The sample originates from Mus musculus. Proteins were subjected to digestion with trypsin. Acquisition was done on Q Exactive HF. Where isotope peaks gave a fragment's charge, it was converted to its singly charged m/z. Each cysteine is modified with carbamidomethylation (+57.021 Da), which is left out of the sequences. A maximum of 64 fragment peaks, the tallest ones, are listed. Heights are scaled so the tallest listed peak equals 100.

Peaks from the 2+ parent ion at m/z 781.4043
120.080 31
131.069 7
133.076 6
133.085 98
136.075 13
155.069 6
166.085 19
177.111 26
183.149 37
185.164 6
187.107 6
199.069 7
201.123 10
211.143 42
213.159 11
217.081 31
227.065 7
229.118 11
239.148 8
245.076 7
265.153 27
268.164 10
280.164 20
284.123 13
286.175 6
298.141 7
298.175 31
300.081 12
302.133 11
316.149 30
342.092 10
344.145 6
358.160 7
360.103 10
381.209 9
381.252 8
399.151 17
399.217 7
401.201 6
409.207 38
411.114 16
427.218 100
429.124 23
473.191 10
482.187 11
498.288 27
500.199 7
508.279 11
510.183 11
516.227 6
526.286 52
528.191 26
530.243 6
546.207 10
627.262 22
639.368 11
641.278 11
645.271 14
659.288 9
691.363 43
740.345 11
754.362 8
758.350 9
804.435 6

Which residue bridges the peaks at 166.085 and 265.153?
Peak-to-peak difference 99.068; matches valine (V), residue mass 99.068.

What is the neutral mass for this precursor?
Take the m/z, subtract 1.00728, multiply what remains by 2, and you get 1560.794 Da.

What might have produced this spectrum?
EDDSVVLIPLSEVF 99%

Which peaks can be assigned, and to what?
120.080 → imm(F)
166.085 → y1
217.081 → a2
227.065 → b2-H2O
245.076 → b2
265.153 → y2
268.164 → internal-SVV-H2O
280.164 → internal-PLS-H2O
284.123 → internal-DSV-H2O
286.175 → internal-SVV
298.141 → internal-SEV-H2O
298.175 → internal-PLS
302.133 → internal-DSV
316.149 → internal-SEV
342.092 → b3-H2O
360.103 → b3
401.201 → internal-DSVV
427.218 → internal-PLSE
429.124 → b4-H2O
526.286 → internal-PLSEV
528.191 → b5-H2O
546.207 → b5
627.262 → b6-H2O
645.271 → b6
691.363 → y6
740.345 → b7-H2O
758.350 → b7